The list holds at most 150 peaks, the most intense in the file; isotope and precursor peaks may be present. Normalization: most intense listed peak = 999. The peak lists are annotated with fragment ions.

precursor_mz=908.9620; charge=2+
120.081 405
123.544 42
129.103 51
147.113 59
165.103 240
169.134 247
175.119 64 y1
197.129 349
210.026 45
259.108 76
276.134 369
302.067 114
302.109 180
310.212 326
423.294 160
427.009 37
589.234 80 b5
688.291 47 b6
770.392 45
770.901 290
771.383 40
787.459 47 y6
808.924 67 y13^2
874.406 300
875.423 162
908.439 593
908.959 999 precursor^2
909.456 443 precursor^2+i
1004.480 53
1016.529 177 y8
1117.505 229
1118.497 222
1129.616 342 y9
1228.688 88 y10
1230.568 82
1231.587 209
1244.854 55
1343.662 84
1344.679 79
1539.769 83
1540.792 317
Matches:
#1 AEDC[+57.0215]LVLNDKELLER [very likely]
Molecular formula: C76H129N21O28S
Calculated mass: 1815.9037 Da
Order not shown by the fragments: A1-E2, D3-L5, N8-D9, K10-E14

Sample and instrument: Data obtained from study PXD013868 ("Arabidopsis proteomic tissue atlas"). The sample analysed here came from Arabidopsis thaliana. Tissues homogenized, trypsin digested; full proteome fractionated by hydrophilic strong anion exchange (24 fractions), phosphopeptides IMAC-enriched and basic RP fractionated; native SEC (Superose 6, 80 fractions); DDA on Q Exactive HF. Conditions of this sample: strain: Columbia-0; genotype: wild type. The protease here was trypsin. Precursors were fragmented using HCD; instrument: Q Exactive HF.